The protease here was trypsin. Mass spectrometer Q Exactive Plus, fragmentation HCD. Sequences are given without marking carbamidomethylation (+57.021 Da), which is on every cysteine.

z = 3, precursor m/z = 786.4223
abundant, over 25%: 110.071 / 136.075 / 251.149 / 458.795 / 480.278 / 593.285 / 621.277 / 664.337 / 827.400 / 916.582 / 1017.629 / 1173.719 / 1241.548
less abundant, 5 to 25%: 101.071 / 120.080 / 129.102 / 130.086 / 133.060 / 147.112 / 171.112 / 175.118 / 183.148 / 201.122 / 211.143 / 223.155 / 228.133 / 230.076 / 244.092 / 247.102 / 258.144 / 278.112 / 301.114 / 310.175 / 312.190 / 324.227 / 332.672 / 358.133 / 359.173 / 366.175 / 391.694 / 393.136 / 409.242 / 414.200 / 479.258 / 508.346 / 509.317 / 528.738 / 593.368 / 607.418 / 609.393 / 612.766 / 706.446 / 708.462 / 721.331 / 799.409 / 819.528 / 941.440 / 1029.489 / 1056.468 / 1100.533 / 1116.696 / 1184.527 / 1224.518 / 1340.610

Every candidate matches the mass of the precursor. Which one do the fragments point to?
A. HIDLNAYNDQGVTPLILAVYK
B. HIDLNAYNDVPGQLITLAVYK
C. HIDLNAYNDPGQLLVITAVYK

The answer is A.

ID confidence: very high, 99%
Peak labels: 101.071 [imm Q], 110.071 [imm H], 129.102 [y1-H2O], 130.086 [y1-NH3], 136.075 [imm Y], 147.112 [y1], 171.112 [int. AV], 183.148 [int. PL-CO], 201.122 [int. VT], 211.143 [int. PL], 223.155 [a2], 228.133 [int. LN], 230.076 [int. ND], 244.092 [int. DQ], 251.149 [b2], 258.144 [int. GVT], 278.112 [int. YN], 301.114 [int. DQG], 310.175 [y2], 312.190 [int. TPL], 324.227 [int. PLI], 332.672 [b6²⁺], 358.133 [int. NDQ], 366.175 [b3], 393.136 [int. YND], 409.242 [y3], 414.200 [b7²⁺], 458.795 [y8²⁺], 479.258 [b4], 480.278 [y4], 508.346 [int. PLILA], 509.317 [y9²⁺], 528.738 [b9²⁺], 593.368 [y5], 607.418 [int. PLILAV], 612.766 [b11-NH3²⁺], 621.277 [b11²⁺], 664.337 [b6], 706.446 [y6], 721.331 [b13²⁺], 799.409 [a7], 819.528 [y7], 827.400 [b7], 916.582 [y8], 941.440 [b8], 1017.629 [y9], 1056.468 [b9], 1116.696 [y10], 1173.719 [y11], 1184.527 [b10], 1224.518 [b11-NH3], 1241.548 [b11], 1340.610 [b12]